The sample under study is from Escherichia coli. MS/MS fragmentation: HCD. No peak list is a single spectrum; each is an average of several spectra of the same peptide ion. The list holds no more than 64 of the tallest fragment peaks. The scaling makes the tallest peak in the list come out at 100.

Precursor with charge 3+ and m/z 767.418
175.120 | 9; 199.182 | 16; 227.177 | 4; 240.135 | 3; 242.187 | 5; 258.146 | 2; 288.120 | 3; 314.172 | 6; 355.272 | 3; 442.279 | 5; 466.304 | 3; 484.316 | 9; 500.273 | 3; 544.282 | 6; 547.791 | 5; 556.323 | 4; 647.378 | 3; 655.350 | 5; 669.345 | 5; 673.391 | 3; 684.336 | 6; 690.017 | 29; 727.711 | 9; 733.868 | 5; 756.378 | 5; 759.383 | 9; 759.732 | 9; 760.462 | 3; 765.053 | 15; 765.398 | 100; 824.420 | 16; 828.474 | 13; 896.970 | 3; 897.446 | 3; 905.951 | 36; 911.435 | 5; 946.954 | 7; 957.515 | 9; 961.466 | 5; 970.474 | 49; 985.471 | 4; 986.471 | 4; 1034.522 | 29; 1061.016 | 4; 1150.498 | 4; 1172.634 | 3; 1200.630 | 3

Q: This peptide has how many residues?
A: Residues: 20.

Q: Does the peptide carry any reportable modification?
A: Nope.

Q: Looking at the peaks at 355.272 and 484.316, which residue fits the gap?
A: The step is 129.044; glutamate (E) has residue mass 129.043 and matches it.

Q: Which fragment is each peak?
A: y1 +R (175.120), y4 +PVA (442.279), y5 +N (556.323), y8 +GSK (828.474), y9 +E (957.515), y10^2 +H (547.791), b2 +LL (227.177), b3 +K (355.272), b4 +E (484.316), b5 +Y (647.378), b6 +L (760.462), b4-H2O (466.304), a2 (199.182)

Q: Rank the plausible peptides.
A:
* LLKEYLPVSYHEGSKNPVAR (almost certain)